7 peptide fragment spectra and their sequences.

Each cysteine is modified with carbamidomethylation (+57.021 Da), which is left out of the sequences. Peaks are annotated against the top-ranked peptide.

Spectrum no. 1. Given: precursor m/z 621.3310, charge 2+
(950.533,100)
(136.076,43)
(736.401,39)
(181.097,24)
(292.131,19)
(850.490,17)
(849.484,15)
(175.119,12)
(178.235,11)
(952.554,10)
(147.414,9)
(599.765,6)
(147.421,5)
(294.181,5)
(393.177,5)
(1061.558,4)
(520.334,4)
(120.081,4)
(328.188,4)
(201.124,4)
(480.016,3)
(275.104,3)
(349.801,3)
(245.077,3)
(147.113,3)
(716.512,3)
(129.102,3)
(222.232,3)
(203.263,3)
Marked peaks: 175.119 y1 | 736.401 y6 | 849.484 y7 | 950.533 y8 | 292.131 b2 | 393.177 b3 | 1061.558 y9-NH3 | 275.104 b2-NH3 | 201.124 int. LS | 120.081 imm(F) | 136.076 imm(Y)
Proposed peptide: YQTLSEFVVR
Est. probability: 0.99
Formula: C57H88N14O17
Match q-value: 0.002
Organism: Trichoplusia ni

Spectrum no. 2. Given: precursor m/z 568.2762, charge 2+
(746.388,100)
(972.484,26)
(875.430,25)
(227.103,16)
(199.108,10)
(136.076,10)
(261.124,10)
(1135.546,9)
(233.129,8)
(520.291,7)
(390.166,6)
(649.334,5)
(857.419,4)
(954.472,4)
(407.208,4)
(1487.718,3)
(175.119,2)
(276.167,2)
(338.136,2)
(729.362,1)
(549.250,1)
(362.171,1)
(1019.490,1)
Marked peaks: 175.119 y1 | 276.167 y2 | 407.208 y3 | 520.291 y4 | 649.334 y5 | 746.388 y6 | 875.430 y7 | 972.484 y8 | 261.124 b2 | 390.166 b3 | 729.362 y6-NH3 | 857.419 y7-H2O | 954.472 y8-H2O | 233.129 a2 | 362.171 a3 | 1135.546 precursor | 199.108 int. PE-CO | 227.103 int. PE | 136.076 imm(Y)
Proposed peptide: YPEPELMTR
Est. probability: 0.99
Formula: C50H78N12O16S
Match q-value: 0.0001

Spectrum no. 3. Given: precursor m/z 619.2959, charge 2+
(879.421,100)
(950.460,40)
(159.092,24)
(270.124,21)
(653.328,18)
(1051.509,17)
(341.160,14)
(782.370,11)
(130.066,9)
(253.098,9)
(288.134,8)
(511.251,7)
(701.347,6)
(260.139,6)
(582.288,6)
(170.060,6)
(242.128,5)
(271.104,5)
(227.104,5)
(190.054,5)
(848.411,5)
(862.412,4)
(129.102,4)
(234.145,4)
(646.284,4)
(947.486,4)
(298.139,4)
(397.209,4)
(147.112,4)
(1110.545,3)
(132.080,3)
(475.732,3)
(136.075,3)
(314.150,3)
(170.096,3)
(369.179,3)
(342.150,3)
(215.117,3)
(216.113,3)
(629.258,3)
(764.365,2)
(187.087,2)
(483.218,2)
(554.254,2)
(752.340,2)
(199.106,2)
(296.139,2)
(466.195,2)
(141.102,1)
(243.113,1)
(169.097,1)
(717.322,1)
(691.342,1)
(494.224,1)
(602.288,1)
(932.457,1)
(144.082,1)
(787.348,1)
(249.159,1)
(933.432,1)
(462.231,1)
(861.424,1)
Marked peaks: 147.112 y1 | 234.145 y2 | 397.209 y3 | 511.251 y4 | 582.288 y5 | 653.328 y6 | 782.370 y7 | 879.421 y8 | 950.460 y9 | 475.732 y9^2 | 1051.509 y10 | 288.134 b2 | 129.102 y1-H2O | 494.224 y4-NH3 | 764.365 y7-H2O | 932.457 y9-H2O | 933.432 y9-NH3 | 270.124 b2-H2O | 341.160 b3-H2O | 260.139 a2 | 141.102 int. AP-CO | 169.097 int. AP | 199.106 int. PE-CO | 227.104 int. PE | 298.139 int. APE | 369.179 int. APEA | 483.218 int. PEAAN | 646.284 int. PEAANY | 136.075 imm(Y) | 159.092 imm(W)
Proposed peptide: WTAPEAANYSK
Est. probability: 0.99
Formula: C56H80N14O18
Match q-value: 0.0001

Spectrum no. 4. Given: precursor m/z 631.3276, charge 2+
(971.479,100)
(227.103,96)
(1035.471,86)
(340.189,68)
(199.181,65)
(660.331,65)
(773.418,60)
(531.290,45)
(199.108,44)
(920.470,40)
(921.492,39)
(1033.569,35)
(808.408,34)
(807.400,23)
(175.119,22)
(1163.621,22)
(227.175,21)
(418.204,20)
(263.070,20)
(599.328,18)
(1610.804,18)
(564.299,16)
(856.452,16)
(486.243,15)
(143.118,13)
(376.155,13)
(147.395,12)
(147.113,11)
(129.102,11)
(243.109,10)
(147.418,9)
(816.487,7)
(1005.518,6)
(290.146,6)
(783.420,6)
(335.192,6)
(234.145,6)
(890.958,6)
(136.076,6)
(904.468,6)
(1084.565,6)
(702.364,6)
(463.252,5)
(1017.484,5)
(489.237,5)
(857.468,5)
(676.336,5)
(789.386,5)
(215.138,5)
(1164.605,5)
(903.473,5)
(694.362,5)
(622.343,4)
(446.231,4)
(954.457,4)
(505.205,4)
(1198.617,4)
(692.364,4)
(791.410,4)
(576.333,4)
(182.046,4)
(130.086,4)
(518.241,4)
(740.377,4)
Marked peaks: 175.119 y1 | 290.146 y2 | 418.204 y3 | 531.290 y4 | 660.331 y5 | 773.418 y6 | 1035.471 y8 | 518.241 y8^2 | 227.175 b2 | 489.237 b4 | 856.452 y7-CH4SO | 971.479 y8-CH4SO | 486.243 y8-CH4SO^2 | 1084.565 y9-CH4SO | 199.181 a2 | 599.328 precursor-CH4SO^2 | 376.155 int. LDM(+15.99)
Proposed peptide: LLDM(+15.99)LEIQDR
Est. probability: 0.99
Formula: C53H92N14O19S
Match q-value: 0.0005

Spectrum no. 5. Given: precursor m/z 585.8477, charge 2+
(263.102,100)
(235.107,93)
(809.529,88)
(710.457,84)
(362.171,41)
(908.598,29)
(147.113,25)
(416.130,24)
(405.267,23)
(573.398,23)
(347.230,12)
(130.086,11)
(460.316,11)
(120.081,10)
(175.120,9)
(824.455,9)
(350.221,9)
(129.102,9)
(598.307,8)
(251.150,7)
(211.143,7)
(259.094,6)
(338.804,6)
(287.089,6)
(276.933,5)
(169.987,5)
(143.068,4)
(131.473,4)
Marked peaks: 147.113 y1 | 347.230 y3 | 460.316 y4 | 573.398 y5 | 710.457 y6 | 809.529 y7 | 405.267 y7^2 | 908.598 y8 | 263.102 b2 | 362.171 b3 | 598.307 b5 | 824.455 b7 | 129.102 y1-H2O | 130.086 y1-NH3 | 235.107 a2 | 251.150 int. HL | 350.221 int. VHL | 120.081 imm(F)
Proposed peptide: DFVVHLISLK
Est. probability: 0.99
Formula: C56H91N13O14
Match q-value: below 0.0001

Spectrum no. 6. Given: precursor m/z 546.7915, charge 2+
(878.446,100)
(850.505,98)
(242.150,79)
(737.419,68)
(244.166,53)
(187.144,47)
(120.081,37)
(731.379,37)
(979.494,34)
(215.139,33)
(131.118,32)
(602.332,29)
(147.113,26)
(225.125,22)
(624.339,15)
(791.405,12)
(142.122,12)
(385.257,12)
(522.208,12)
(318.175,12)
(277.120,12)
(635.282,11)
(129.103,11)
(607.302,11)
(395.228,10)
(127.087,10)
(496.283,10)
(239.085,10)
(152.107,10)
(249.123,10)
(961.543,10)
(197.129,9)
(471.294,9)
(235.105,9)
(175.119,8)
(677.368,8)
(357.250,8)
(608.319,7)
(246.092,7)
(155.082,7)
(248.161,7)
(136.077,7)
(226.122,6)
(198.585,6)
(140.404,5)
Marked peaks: 147.113 y1 | 244.166 y2 | 357.250 y3 | 471.294 y4 | 602.332 y5 | 731.379 y6 | 878.446 y7 | 979.494 y8 | 215.139 b2 | 129.103 y1-H2O | 197.129 b2-H2O | 187.144 a2 | 246.092 int. MN | 249.123 int. TF | 277.120 int. FE | 120.081 imm(F)
Proposed peptide: LTFEMNIPK
Est. probability: 0.99
Formula: C50H81N11O14S
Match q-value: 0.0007

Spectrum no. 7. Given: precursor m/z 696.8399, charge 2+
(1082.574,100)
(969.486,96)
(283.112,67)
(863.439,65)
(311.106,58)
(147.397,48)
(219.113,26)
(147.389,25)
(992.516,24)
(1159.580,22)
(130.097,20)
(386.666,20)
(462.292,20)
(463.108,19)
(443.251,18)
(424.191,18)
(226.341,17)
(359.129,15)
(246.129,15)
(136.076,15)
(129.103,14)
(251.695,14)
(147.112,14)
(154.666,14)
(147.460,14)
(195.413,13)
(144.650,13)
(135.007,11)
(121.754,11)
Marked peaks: 147.112 y1 | 462.292 y4 | 969.486 y8 | 1082.574 y9 | 311.106 b2 | 424.191 b3 | 129.103 y1-H2O | 283.112 a2 | 136.076 imm(Y)
Proposed peptide: M(+15.99)YLNETYTTLK
Est. probability: 0.90
Formula: C62H97N13O21S
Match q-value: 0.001
Organism: Trichoplusia ni

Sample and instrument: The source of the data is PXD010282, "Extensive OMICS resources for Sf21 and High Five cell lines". Species in the dataset: Spodoptera frugiperda and Trichoplusia ni. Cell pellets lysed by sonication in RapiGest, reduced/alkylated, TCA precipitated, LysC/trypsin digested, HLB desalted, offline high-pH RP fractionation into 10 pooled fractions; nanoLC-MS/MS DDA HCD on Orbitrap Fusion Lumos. Digestion protease: trypsin. Fragment m/z values are singly charged equivalents where a charge could be assigned, and as recorded otherwise.